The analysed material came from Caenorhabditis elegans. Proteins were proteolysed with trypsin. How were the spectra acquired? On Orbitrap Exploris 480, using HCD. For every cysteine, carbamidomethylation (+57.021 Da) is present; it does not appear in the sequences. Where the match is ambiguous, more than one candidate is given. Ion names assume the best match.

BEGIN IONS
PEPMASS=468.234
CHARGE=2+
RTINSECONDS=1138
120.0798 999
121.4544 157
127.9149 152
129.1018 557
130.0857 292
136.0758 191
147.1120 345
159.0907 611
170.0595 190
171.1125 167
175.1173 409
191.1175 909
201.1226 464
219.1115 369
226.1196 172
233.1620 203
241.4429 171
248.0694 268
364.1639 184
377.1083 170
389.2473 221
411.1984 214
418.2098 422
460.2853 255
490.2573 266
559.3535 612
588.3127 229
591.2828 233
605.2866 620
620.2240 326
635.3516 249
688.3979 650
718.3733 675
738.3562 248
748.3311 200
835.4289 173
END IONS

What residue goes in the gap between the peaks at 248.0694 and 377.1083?
The observed gap, 129.0389, agrees with the residue mass of glutamate (E), 129.0426.

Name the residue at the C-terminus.
Arginine, written R.

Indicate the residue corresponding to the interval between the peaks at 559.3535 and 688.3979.
The distance between the peaks is 129.0444, which fits the residue mass of glutamate (E), 129.0426.

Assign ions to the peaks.
175.1173 -> y1 | 248.0694 -> b2 | 377.1083 -> b3 | 389.2473 -> y3 | 460.2853 -> y4 | 559.3535 -> y5 | 688.3979 -> y6

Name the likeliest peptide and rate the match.
#1 SCEVALTR	0.99

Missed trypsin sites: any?
Missed cleavages: none.

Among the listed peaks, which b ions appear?
b2 and b3.

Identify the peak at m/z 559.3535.
m/z 559.3535: y5, the last 5 residues (VALTR), charge 1+.

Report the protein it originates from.
Mediator of RNA polymerase II transcription subunit 4 (mdt-4, Q23523), residues 100 to 107.